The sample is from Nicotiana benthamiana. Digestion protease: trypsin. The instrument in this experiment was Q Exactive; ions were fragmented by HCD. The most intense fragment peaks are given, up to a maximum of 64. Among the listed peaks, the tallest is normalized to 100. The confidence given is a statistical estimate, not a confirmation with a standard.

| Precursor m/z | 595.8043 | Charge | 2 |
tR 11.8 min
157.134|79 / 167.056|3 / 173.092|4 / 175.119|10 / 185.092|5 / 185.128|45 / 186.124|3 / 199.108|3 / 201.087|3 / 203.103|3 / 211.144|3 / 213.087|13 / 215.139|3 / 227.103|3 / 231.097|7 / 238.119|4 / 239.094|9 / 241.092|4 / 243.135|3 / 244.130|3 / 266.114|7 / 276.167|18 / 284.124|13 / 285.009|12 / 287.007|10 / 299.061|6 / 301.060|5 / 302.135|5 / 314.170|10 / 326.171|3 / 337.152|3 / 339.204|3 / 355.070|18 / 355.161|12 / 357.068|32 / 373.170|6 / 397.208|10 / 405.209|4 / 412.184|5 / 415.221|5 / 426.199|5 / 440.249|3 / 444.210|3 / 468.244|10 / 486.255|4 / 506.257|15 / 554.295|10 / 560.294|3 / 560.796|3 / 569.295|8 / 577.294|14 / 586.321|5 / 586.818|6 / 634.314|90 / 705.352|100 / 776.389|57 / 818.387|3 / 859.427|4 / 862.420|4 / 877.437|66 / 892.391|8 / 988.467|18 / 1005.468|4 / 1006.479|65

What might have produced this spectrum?
AIETAAGATETR [firm, 99%]

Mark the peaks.
  157.134 a2
  173.092 TA internal
  175.119 y1
  185.128 b2
  203.103 ET-CO internal
  213.087 ET-H2O internal
  215.139 IE-CO internal
  231.097 ET internal
  243.135 IE internal
  244.130 TAA internal
  276.167 y2
  284.124 ETA-H2O internal
  302.135 ETA internal
  314.170 b3
  373.170 ETAA internal
  397.208 b4-H2O
  405.209 y3
  415.221 b4
  468.244 b5-H2O
  486.255 b5
  506.257 y4
  577.294 y5
  634.314 y6
  705.352 y7
  776.389 y8
  859.427 y9-H2O
  877.437 y9
  988.467 y10-H2O
  1006.479 y10

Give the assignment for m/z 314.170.
m/z 314.170: b3, the first 3 residues (AIE), charge 1+.

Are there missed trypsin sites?
No missed cleavages.

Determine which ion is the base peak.
Assignment for m/z 705.352: y7, i.e. the last 7 residues (AGATETR), charge 1+.